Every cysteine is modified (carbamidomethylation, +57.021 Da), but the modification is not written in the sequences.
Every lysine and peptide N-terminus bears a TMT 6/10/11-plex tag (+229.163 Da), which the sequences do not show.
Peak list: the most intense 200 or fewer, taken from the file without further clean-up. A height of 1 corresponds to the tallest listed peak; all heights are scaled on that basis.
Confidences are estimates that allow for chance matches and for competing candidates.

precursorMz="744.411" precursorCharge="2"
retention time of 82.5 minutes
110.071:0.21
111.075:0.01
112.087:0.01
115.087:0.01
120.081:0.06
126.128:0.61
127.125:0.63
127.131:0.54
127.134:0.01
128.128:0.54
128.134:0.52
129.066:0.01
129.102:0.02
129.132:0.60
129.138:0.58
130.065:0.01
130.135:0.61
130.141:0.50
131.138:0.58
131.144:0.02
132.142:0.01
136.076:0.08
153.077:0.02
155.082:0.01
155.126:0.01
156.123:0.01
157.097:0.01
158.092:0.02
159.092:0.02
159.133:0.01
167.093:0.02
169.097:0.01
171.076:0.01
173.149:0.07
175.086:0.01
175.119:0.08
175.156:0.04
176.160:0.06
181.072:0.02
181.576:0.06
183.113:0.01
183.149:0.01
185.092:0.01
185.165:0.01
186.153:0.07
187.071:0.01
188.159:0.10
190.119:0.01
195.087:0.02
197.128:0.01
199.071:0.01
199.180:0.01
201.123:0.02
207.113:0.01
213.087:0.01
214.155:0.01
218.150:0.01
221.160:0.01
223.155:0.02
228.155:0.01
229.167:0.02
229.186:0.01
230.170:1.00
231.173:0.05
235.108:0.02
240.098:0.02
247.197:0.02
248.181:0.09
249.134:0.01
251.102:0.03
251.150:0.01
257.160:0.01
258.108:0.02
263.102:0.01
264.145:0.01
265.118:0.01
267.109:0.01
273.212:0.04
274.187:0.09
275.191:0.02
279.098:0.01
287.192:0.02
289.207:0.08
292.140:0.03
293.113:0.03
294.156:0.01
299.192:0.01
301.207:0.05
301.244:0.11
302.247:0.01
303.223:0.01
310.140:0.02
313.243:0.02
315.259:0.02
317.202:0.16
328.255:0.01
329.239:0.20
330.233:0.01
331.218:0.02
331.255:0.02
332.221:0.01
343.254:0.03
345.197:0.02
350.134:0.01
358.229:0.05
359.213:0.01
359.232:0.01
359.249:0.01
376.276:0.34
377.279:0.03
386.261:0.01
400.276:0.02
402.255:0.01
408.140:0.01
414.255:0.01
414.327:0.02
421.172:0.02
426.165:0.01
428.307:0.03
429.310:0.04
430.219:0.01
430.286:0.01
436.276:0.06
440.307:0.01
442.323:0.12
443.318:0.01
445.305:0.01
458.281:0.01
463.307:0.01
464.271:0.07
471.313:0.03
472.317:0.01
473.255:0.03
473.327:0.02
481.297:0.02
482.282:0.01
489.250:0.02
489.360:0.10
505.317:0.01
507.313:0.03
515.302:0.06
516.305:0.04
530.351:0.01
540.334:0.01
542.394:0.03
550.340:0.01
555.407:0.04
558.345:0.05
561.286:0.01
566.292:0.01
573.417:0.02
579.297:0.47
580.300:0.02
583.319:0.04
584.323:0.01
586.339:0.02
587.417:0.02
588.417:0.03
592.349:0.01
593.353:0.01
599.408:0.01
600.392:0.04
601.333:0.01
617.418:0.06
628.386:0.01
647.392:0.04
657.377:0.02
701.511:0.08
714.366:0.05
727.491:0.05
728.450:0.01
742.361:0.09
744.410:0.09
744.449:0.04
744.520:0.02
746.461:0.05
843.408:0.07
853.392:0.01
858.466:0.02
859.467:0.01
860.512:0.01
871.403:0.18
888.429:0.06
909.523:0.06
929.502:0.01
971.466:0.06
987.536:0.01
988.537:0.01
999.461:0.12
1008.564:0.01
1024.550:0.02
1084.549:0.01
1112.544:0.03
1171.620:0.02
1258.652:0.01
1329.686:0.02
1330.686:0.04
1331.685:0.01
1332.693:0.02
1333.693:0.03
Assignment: SFDYEQIK - 99%
Molecular formula: C63[13C]8H108N12[15N]2O20 | Calculated mass: 1486.8073 Da | Intensity explained: 71% | Backbone bonds with an ion: 7 of 7 | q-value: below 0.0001 | From protein: MKIAA1400 protein (Pcdh10, Q80TE2) | Protein positions: 588-595 | Organism: Mus musculus | Neutral mass: 1486.807 Da | Residues whose order the peaks leave open: none
Peaks accounted for: imm F (120.081), reporter ion (126.128), reporter ion (127.125), reporter ion (127.131), reporter ion (127.134), reporter ion (128.128), reporter ion (128.134), reporter ion (129.132), reporter ion (129.138), reporter ion (130.135), reporter ion (130.141), reporter ion (131.138), reporter ion (131.144), reporter ion isotope (132.142), imm Y (136.076), tag ion (230.170), tag ion isotope (231.173), a1 (289.207), b1 (317.202), y1-NH3 (359.249), y1 (376.276), y1 isotope (377.279), internal DYE (408.140), internal YEQ (421.172), internal FDY (426.165), a2 (436.276), b2 (464.271), y2 (489.360), b3-H2O (561.286), b3 (579.297), b3 isotope (580.300), y3-H2O (599.408), y3-NH3 (600.392), y3 (617.418), a4 (714.366), y4-H2O (728.450), b4 (742.361), precursor²⁺ (744.410), y4 (746.461), a5 (843.408), b5-H2O (853.392), b5 (871.403), y5 (909.523), a6 (971.466), b6 (999.461), y6 (1024.550), a7 (1084.549), b7 (1112.544), y7 (1171.620)

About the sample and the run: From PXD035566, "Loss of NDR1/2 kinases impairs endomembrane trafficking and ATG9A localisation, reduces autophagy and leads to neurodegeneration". In terms of species, the sample is from Mus musculus. Proteolysis was carried out with trypsin. For these measurements the instrument was Orbitrap Eclipse and fragmentation was done by HCD.